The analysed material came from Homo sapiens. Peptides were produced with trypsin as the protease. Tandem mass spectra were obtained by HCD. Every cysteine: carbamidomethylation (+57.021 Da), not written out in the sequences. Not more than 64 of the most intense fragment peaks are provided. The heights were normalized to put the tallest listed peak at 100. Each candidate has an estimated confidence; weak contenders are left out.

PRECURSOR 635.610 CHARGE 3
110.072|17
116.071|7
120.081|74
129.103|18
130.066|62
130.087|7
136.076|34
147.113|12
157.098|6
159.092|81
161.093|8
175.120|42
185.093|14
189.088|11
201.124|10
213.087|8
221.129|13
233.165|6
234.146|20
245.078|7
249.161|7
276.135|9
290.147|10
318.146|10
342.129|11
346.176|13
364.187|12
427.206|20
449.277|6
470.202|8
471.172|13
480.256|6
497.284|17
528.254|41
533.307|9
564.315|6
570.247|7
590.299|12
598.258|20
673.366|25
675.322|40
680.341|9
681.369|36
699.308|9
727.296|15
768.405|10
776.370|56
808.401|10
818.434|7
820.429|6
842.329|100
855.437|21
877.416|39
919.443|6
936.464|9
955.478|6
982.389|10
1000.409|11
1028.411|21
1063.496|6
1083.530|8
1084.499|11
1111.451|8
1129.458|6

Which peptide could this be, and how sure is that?
[Gln->pyro-Glu]-QRDSQEDWTTFTHDR
P(correct): 0.99

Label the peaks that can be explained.
imm. H (110.072); imm. F (120.081); imm. W (159.092); y1 (175.120); int(ED) (245.078); y2 (290.147); y3 (427.206); b4 (470.202); y4 (528.254); b5 (598.258); y5 (675.322); a6 (699.308); b6 (727.296); y6 (776.370); b7 (842.329); y7 (877.416); a8 (1000.409); b8 (1028.411); y8 (1063.496); b9-H2O (1111.451); b9 (1129.458)

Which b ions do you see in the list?
b4, b5, b6, b7, b8 and b9.